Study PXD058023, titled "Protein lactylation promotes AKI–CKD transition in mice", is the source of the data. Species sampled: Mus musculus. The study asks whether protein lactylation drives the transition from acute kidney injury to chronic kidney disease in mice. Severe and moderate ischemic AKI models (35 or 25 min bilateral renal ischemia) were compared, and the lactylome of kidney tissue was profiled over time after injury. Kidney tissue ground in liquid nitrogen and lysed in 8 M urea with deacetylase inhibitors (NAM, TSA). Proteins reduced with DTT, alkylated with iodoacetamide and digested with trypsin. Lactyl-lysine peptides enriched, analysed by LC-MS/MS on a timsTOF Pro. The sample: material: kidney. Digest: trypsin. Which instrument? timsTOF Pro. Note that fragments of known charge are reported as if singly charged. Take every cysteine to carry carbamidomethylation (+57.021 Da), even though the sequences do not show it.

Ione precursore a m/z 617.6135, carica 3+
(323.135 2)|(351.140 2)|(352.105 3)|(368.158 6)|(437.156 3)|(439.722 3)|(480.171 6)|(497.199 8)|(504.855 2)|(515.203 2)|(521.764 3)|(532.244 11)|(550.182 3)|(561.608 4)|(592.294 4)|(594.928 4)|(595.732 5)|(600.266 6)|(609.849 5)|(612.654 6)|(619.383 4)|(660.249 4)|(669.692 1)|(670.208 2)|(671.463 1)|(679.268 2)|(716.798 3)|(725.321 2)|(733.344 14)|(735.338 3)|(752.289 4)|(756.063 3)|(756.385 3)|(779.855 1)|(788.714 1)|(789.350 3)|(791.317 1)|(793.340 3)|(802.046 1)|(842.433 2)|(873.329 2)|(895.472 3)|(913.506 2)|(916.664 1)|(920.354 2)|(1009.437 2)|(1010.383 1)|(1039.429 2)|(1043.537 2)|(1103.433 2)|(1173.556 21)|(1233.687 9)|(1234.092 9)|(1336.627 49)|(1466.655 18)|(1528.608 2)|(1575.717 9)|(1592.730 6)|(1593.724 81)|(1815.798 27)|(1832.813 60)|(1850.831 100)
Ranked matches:
  EQQEYMEAQEK[hydroxyisobutyryl]SHK [0.35]
Precursor neutral mass: 1849.819 Da
Fragment ions: 842.433 [y_6], 521.764 [y_8++], 1173.556 [y_9], 1336.627 [y_10], 733.344 [y_11++], 1593.724 [y_12], 515.203 [b_4], 895.472 [y_7-H2O], 1575.717 [y_12-H2O], 368.158 [b_3-H2O], 497.199 [b_4-H2O], 791.317 [b_6-H2O], 920.354 [b_7-H2O], 1850.831 [precursor]